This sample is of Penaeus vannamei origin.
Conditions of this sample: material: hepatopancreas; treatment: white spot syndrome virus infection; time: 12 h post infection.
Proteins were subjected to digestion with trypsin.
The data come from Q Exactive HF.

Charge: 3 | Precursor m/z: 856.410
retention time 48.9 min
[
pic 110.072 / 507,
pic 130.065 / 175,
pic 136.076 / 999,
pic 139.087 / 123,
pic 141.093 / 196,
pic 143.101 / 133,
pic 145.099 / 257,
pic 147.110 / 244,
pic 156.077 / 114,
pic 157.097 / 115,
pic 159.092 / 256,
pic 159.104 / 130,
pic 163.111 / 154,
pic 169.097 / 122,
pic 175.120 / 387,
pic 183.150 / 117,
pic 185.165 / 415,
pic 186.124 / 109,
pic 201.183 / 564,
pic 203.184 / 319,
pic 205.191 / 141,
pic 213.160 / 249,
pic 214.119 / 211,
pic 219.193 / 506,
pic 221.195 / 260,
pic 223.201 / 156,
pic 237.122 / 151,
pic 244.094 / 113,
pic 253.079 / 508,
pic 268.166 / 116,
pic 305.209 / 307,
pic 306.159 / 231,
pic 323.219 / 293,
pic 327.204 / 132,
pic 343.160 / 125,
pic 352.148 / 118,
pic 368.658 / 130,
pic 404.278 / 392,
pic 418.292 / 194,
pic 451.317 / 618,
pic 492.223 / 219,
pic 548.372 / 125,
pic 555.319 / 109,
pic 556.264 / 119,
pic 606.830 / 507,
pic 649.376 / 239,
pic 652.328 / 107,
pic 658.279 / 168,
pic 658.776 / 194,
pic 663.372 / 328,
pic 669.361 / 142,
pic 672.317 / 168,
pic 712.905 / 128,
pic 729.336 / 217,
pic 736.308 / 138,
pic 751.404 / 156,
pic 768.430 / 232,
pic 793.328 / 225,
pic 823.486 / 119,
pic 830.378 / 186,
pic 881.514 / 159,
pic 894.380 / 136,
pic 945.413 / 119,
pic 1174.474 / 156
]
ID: IVENVNVIIATYNDDTGPM[Oxidation]GEMR (80%); IVENVNVIIATYNDDTGP[Oxidation]MGEMR (15%)
Neutral mass: 2566.208 Da
Fragment matches, assuming the first: imm. Y at 136.08 | y(1) at 175.12 | a(2) at 185.17 | b(2) at 213.16 | y(2) at 306.16 | NVI internal at 327.20 | VEN internal at 343.16 | y(6)(2+) at 368.66 | y(4) at 492.22 | b(5) at 555.32 | b(6)-17 at 652.33 | b(6) at 669.36 | y(6)-64 at 672.32 | y(7)-64 at 729.34 | y(6) at 736.31 | b(7)-17 at 751.40 | b(7) at 768.43 | y(7) at 793.33 | y(8)-64 at 830.38 | b(8) at 881.51 | y(8) at 894.38 | y(9)-64 at 945.41 | y(11)-64 at 1174.47